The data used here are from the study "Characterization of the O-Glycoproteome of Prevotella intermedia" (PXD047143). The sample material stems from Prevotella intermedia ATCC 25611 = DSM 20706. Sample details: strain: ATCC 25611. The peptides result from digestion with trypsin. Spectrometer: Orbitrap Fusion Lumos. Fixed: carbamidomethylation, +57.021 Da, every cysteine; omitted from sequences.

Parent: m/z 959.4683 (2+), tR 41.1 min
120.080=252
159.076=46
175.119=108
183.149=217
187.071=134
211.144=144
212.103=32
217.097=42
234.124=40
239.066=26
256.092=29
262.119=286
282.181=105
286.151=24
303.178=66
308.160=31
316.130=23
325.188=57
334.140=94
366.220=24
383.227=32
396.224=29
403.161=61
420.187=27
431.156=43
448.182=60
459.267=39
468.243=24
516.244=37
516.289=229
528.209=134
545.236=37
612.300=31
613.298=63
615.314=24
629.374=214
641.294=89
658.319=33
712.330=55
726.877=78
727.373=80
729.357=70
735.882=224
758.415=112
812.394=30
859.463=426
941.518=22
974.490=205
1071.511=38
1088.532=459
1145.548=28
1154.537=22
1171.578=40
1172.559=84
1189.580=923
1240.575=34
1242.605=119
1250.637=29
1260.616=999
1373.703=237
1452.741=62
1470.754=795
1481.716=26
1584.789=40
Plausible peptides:
1. GEFNPLATNDTELGK(+27.99)QR 0.90
Monoisotopic mass: 1916.9228 Da
Mass error: -0.4 ppm
Matched intensity: 94%
Bonds covered: 15 of 16
Neutral mass: 1916.922 Da
Order not shown by the fragments: G1-E2
Peak assignments: imm F = 120.080; a2 = 159.076; y1 = 175.119; int(PL-CO) = 183.149; b2 = 187.071; int(PL) = 211.144; int(NP) = 212.103; int(FN-CO) = 234.124; int(FN) = 262.119; int(PLA) = 282.181; y2-NH3 = 286.151; y2 = 303.178; b3-H2O = 316.130; int(NPL) = 325.188; b3 = 334.140; int(PLAT) = 383.227; int(NPLA) = 396.224; a4 = 420.187; b4-NH3 = 431.156; b4 = 448.182; y3 = 459.267; y4 = 516.289; b5-NH3 = 528.209; b5 = 545.236; int(PLATND) = 612.300; y5 = 629.374; b6-NH3 = 641.294; b6 = 658.319; b7-NH3 = 712.330; y13-H2O^2 = 726.877; y13-NH3^2 = 727.373; b7 = 729.357; y13^2 = 735.882; y6 = 758.415; b8-H2O = 812.394; y7 = 859.463; y8 = 974.490; y9-NH3 = 1071.511; y9 = 1088.532; y10-H2O = 1171.578; y10-NH3 = 1172.559; y10 = 1189.580; y11-H2O = 1242.605; y11 = 1260.616; y12 = 1373.703; y13-H2O = 1452.741; y13 = 1470.754; y14 = 1584.789